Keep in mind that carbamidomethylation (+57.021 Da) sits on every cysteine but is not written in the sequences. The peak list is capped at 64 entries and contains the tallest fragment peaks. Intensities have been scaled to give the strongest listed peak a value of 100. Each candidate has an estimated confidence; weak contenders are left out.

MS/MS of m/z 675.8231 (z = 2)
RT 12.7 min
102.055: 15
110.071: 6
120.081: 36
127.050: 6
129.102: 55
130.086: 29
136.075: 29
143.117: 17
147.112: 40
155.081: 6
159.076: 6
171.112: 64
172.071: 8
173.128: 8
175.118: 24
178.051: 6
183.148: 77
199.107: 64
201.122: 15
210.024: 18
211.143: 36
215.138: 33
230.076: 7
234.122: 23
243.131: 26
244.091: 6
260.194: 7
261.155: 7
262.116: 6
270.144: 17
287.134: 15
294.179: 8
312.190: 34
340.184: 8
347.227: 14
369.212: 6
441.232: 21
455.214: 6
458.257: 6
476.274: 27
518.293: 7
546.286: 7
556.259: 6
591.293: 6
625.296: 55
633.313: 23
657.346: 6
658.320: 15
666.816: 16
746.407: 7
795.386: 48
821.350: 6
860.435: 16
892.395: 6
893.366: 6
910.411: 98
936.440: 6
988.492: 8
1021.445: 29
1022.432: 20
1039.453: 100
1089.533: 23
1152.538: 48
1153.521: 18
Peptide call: TPIEN[Deamidated]GFDESLK
Confidence: 99%
Mods: deamidation on N5
Formula: C59H91N13O23
Precursor error: -2.5 ppm
Bonds covered: 10 of 11
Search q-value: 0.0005
Protein: PH domain-containing protein DDB_G0267786 (DDB_G0267786, Q55G75)
Organism: Dictyostelium discoideum
Neutral mass: 1349.632 Da
Order taken from the database: G6-F7
Ions assigned: 102.055 = immonium E, 120.081 = immonium F, 129.102 = y(1)-H2O, 130.086 = y(1)-NH3, 147.112 = y(1), 171.112 = a(2), 173.128 = internal SL-CO, 183.148 = internal PI-CO, 199.107 = b(2), 201.122 = internal SL, 211.143 = internal PI, 215.138 = internal IE-CO, 243.131 = internal IE, 260.194 = y(2), 294.179 = b(3)-H2O, 312.190 = b(3), 340.184 = internal PIE, 347.227 = y(3), 441.232 = b(4), 455.214 = internal PIEN[Deamidated], 458.257 = y(4)-H2O, 476.274 = y(4), 556.259 = b(5), 591.293 = y(5), 625.296 = y(11) 2+, 666.816 = parent-H2O 2+, 795.386 = y(7), 892.395 = y(8)-H2O, 910.411 = y(8), 1021.445 = y(9)-H2O, 1022.432 = y(9)-NH3, 1039.453 = y(9), 1152.538 = y(10)

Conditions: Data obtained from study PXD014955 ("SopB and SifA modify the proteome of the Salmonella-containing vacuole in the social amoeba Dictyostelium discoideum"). The study covers Dictyostelium discoideum and Salmonella enterica subsp. enterica serovar Typhimurium str. 14028S. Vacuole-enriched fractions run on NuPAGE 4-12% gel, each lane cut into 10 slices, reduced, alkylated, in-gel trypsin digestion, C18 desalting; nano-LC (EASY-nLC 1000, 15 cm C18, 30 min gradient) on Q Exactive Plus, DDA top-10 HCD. Sample conditions: fraction: gel slice 5. Protease: trypsin. The technique used to fragment the peptides was HCD.